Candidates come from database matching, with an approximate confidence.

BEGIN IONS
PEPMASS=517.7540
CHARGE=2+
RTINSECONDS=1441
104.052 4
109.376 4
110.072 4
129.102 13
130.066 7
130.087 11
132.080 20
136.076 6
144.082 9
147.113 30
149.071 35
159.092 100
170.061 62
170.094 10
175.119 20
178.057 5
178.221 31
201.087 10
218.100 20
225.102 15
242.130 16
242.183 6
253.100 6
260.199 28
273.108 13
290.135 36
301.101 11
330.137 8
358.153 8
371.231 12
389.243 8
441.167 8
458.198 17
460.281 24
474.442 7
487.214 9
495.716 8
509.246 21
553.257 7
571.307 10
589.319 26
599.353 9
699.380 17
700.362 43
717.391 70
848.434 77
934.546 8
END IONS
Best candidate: WMQEAEIK, 99%
Modifications: none; Formula: C46H71N11O14S; Theoretical neutral mass: 1033.4903 Da; Precursor error: +3.1 ppm; Explained intensity: 58%; Cleavages seen: 7 of 7; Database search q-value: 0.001; Protein match: Uncharacterized protein (I4F81_006901, A0ACC3C2M6); Location: 196-203; Stretches of unproven order: none
Fragment annotation: 104.052 imm. M, 129.102 y1-H2O, 130.087 y1-NH3, 147.113 y1, 159.092 imm. W, 201.087 EA internal, 260.199 y2, 290.135 a2, 371.231 y3-H2O, 389.243 y3, 460.281 y4, 509.246 prec-NH3++, 571.307 y5-H2O, 589.319 y5, 699.380 y6-H2O, 700.362 y6-NH3, 717.391 y6, 848.434 y7

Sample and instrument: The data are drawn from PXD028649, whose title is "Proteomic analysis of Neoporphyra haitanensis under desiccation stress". Organism(s): Pyropia haitanensis. Sample details: material: thalli; treatment: hydrated (control). Protein digestion was performed with trypsin. Instrument and fragmentation method: Orbitrap Fusion Lumos, HCD.